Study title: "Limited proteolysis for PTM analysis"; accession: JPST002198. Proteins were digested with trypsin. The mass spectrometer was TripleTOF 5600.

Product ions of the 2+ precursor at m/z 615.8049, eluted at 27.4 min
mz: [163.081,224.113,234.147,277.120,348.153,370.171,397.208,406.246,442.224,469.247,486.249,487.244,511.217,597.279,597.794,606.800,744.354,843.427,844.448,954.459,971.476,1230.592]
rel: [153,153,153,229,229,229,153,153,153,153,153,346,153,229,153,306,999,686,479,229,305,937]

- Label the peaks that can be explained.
  234.15 → y2+ +SK
397.21 → y3+ +Y
597.28 → y5+ +EA
744.35 → y6+ +F
843.43 → y7+ +V
971.48 → y8+ +Q
486.25 → y8++
487.24 → b5+
954.46 → y8-NH3+
370.17 → b4-H2O+
469.25 → b5-H2O+
606.80 → p-H2O++
1230.59 → p+
277.12 → FE internal
348.15 → FEA internal
511.22 → FEAY internal

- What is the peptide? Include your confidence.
  GTTQVFEAYSK
ID confidence: confident

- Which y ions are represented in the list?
  y2, y3, y5, y6, y7 and y8.

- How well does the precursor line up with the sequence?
  Computed m/z 615.8037, giving +2.0 ppm error.

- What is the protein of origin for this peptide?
  Erythronate-4-phosphate dehydrogenase (pdxB, Q8XCR0, Escherichia coli), residues 266 to 276.

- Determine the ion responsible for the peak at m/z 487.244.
  Peak m/z 487.244 -> b5+: the first 5 residues (GTTQV), charge 1+.